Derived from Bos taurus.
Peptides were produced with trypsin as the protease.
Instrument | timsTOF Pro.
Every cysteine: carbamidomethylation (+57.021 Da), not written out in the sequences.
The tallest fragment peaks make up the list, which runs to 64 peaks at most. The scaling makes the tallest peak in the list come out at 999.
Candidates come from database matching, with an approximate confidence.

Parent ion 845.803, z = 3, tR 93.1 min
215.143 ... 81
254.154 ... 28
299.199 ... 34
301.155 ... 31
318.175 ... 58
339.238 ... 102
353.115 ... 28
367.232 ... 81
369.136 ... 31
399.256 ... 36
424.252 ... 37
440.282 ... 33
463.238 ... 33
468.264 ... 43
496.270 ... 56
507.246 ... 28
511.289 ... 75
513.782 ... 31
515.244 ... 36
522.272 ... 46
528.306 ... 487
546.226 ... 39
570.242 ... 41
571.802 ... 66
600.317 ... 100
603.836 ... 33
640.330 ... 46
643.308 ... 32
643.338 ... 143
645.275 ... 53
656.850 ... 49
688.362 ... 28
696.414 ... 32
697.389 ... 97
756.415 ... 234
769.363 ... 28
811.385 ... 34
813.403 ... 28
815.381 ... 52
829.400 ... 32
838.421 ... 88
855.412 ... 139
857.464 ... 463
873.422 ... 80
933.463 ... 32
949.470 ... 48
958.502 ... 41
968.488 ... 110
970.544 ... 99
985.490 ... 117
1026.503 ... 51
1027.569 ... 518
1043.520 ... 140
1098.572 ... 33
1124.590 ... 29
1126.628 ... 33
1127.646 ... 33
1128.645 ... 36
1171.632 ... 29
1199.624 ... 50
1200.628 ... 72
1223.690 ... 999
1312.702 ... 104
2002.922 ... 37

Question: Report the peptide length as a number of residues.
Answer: It contains 26 residues.

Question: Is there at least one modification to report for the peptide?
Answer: No reportable modification.

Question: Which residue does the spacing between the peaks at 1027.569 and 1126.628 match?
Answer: For a gap of 99.059, the match is valine (V), with residue mass 99.068.

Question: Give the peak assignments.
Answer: 318.175 -> y3, 528.306 -> y5, 643.338 -> y6, 756.415 -> y7, 857.464 -> y8, 970.544 -> y9, 1027.569 -> y10, 1126.628 -> y11, 1223.690 -> y12, 697.389 -> y14^2, 399.256 -> b4, 873.422 -> b9, 1043.520 -> b11, 1199.624 -> b13, 1312.702 -> b14, 301.155 -> y3-NH3, 511.289 -> y5-NH3, 603.836 -> y12-NH3^2, 496.270 -> b5-NH3, 769.363 -> b8-NH3, 855.412 -> b9-H2O, 968.488 -> b10-H2O, 1026.503 -> b11-NH3, 1124.590 -> b12-H2O, 367.232 -> int(VGLP), 1200.628 -> b13 isotope

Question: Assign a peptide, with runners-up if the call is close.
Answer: TLIANDGTSLGVGLPVGITIDPINGK [confident, 99%]

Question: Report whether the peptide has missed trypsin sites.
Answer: No missed cleavages.

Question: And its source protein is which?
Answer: Low-density lipoprotein receptor-related protein 2 (LRP2, F1N6H1), residues 1856 to 1881.

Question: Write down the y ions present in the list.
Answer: y3, y5, y6, y7, y8, y9, y10, y11, y12 and y14.

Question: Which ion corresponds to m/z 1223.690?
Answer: m/z 1223.690 = y12; the last 12 residues (PVGITIDPINGK), charge 1+.